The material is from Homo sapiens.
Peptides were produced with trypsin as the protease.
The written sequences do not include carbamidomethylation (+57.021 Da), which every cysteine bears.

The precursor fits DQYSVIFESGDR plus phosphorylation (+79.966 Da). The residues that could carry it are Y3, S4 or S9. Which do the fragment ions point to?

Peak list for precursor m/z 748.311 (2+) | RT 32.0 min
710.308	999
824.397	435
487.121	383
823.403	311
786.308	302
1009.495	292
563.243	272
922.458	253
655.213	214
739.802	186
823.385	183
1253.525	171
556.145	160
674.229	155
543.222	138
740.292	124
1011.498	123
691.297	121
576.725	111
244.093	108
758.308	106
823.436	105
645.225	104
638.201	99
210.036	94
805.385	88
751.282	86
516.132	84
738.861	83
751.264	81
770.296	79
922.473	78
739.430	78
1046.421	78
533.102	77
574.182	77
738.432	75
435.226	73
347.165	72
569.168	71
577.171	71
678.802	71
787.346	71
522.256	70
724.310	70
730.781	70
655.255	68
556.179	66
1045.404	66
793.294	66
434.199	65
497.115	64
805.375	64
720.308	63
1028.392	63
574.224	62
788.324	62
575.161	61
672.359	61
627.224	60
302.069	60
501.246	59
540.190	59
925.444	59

Answer: Y3 (DQY(ph)SVIFESGDR). The ions b3 at 487.121 and y9 at 1009.495 fit Y3 and not S4. Ion(s) b3 at 487.121, y6 at 710.308 and y7 at 823.403: match for Y3, no match for S9.

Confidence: confident
Ions assigned: {"347.165": "y3", "434.199": "y4", "563.243": "y5", "710.308": "y6", "823.403": "y7", "922.458": "y8", "1009.495": "y9", "244.093": "b2", "487.121": "b3", "786.308": "b6", "805.385": "y7-H2O", "556.145": "b4-H2O", "655.213": "b5-H2O", "1045.404": "b8-NH3", "758.308": "a6", "739.802": "precursor-NH3^2+", "543.222": "int(Y(ph)SVI)"}